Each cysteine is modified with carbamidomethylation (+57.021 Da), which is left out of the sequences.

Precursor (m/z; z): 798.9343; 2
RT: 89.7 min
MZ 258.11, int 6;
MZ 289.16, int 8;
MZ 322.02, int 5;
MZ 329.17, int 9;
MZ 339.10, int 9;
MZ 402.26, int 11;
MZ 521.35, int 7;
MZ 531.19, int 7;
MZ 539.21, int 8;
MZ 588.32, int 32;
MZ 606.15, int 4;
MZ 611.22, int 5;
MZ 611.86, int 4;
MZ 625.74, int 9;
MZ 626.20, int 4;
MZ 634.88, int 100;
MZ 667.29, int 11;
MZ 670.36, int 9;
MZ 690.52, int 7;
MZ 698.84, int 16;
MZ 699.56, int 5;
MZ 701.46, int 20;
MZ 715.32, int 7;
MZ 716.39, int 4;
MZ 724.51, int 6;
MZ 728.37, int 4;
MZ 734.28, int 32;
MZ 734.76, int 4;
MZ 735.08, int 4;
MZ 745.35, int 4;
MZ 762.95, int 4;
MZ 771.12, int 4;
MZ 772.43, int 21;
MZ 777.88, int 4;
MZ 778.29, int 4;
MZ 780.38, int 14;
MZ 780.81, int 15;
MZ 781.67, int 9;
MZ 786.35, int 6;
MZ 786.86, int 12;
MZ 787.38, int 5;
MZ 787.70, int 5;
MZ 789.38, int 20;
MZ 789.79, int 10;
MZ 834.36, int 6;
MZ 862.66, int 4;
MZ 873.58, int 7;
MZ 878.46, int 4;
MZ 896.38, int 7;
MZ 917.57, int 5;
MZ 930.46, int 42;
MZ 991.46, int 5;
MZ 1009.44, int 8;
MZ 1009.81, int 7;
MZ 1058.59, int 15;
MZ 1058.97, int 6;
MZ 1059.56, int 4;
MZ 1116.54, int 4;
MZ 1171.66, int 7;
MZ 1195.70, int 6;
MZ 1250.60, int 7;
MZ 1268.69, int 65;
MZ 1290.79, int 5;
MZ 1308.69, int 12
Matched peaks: 289.16 -> y(3), 402.26 -> y(4), 531.19 -> y(5), 588.32 -> y(6), 701.46 -> y(7), 772.43 -> y(8), 873.58 -> y(9), 930.46 -> y(10), 1058.59 -> y(11), 1171.66 -> y(12), 1268.69 -> y(13), 634.88 -> y(13)²⁺, 670.36 -> y(14)²⁺, 698.84 -> y(15)²⁺, 258.11 -> b(3), 329.17 -> b(4), 539.21 -> b(6), 667.29 -> b(7), 724.51 -> b(8), 896.38 -> b(10), 1009.44 -> b(11), 1195.70 -> b(13), 1308.69 -> b(14), 1250.60 -> y(13)-H2O, 521.35 -> b(6)-H2O, 878.46 -> b(10)-H2O, 991.46 -> b(11)-H2O, 1290.79 -> b(14)-H2O, 789.79 -> p-H2O²⁺
What it could be:
* SLGAPLQGTALGEIGGR: 0.99
Elemental formula: C68H117N21O23 | Monoisotopic mass: 1595.8631 Da | Precursor error: -5.7 ppm | Explained intensity: 65% | Cleavages seen: 13 of 16 | From protein: PH domain-containing protein (AB1Y20_012055, A0AB34IN20)

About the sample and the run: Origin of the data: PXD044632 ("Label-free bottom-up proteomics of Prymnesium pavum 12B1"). Organism of origin: Prymnesium parvum. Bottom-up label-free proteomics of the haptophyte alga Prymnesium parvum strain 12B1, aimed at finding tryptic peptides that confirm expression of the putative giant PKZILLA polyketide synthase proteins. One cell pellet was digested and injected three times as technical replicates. Sample details: strain: 12B1; material: lyophilized cell pellet; extract: tryptic peptides (urea/SDS lysate). Peptides were produced with trypsin as the protease. Peptides were fragmented with CID and the spectra were recorded on Orbitrap Fusion. Fragment m/z values are accurate only to about 0.5.